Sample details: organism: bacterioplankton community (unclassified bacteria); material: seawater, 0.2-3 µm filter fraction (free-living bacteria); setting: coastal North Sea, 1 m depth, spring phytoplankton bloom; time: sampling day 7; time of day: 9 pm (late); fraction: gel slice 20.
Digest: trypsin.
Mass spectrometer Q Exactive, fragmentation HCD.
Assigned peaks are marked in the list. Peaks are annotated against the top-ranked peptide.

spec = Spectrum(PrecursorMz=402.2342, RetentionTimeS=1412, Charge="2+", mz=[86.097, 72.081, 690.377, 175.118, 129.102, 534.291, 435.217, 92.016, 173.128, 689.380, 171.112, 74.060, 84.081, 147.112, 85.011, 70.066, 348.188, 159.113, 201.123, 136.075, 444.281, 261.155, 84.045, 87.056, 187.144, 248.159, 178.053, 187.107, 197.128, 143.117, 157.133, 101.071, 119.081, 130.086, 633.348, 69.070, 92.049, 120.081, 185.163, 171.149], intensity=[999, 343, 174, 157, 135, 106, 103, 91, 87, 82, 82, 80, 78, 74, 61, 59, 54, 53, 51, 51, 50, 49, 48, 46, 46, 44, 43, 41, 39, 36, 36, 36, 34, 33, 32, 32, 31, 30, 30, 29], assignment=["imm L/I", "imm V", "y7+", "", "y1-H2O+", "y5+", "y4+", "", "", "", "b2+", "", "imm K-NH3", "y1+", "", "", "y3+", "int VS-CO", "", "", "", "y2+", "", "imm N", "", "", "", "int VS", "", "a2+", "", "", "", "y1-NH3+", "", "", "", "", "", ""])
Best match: IGVVSSNK (confidence 99%)
Modified residues: none
Error: -1.3 ppm
Matched intensity: 65%
Bond coverage: 7 of 7
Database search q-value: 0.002
Measured neutral mass: 802.454 Da
Order not fixed by the main ion series: none